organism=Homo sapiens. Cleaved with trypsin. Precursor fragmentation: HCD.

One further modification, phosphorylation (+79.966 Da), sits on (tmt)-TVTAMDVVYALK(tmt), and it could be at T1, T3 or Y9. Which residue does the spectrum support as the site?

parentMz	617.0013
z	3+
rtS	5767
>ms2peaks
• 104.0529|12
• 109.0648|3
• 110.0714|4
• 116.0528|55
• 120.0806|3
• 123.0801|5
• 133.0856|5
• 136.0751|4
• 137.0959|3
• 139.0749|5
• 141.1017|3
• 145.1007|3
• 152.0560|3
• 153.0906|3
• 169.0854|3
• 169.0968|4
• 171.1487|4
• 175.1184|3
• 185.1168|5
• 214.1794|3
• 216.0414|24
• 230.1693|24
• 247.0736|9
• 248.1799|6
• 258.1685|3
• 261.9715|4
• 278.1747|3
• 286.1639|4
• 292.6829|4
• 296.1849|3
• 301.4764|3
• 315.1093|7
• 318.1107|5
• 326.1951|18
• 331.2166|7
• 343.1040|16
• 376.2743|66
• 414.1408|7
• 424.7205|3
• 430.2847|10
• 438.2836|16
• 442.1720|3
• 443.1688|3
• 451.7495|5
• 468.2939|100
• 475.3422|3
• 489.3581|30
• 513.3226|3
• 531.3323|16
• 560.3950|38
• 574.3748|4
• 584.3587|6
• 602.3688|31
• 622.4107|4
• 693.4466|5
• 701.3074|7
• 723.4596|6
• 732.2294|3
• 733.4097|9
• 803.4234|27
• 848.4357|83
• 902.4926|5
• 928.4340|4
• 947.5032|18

The signal assigned to b4 at 602.3688, y4 at 803.4234 and b6 at 848.4357 is compatible with Y9 and not with T3. Looking at b4 at 602.3688, y4 at 803.4234 and b6 at 848.4357, the match is with Y9, not with T1. The site turns out to be Y9: (tmt)-TVTAMDVVY(ph)ALK(tmt).

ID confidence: 0.99
Labelled peaks:
| m/z | ion |
|---|---|
| 376.2743 | y1 |
| 489.3581 | y2 |
| 560.3950 | y3 |
| 803.4234 | y4 |
| 902.4926 | y5 |
| 451.7495 | y5^2 |
| 331.2166 | b1 |
| 430.2847 | b2 |
| 531.3323 | b3 |
| 602.3688 | b4 |
| 733.4097 | b5 |
| 848.4357 | b6 |
| 947.5032 | b7 |
| 513.3226 | b3-H2O |
| 584.3587 | b4-H2O |
| 574.3748 | a4 |
| 247.0736 | internal MD |
| 315.1093 | internal VY(ph)-CO |
| 318.1107 | internal AMD |
| 343.1040 | internal VY(ph) |
| 414.1408 | internal VY(ph)A |
| 442.1720 | internal VVY(ph) |
| 104.0529 | imm(M) |
| 136.0751 | imm(Y) |
| 216.0414 | imm(Y(ph)) |
| 230.1693 | whole tag |